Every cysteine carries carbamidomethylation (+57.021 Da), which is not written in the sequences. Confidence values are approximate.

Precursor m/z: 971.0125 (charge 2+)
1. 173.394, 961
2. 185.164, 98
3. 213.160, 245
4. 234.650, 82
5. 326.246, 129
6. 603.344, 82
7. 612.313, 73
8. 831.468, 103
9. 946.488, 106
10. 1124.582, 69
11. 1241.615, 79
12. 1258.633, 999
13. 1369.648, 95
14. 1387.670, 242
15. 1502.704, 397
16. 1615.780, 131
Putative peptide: VLLLDEPTNDLDVDTLR (0.99)
Modified residues: none
Molecular formula: C84H141N21O31
Theoretical neutral mass: 1940.0102 Da
Mass error: +0.1 ppm
Backbone bonds with an ion: 8 of 16
Protein's organism: Ferrimicrobium acidiphilum
Measured neutral mass: 1940.010 Da
Peptide ends: one end was not made by the enzyme
Order not fixed by the main ion series: V1-L2, P7-N9, L11-D12, V13-R17
Peaks accounted for: 1258.63 (y11); 1502.70 (y13); 213.16 (b2); 1387.67 (y12); 1615.78 (y14); 326.25 (b3); 946.49 (y8); 831.47 (y7); 185.16 (a2); 603.34 (y5); 1241.62 (y11-17)

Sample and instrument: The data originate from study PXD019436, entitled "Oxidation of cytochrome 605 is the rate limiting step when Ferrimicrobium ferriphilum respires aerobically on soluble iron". The biological material was derived from Ferrimicrobium acidiphilum DSM 19497. The digest was prepared with trypsin. Spectra were acquired by HCD fragmentation; the instrument was Orbitrap Fusion.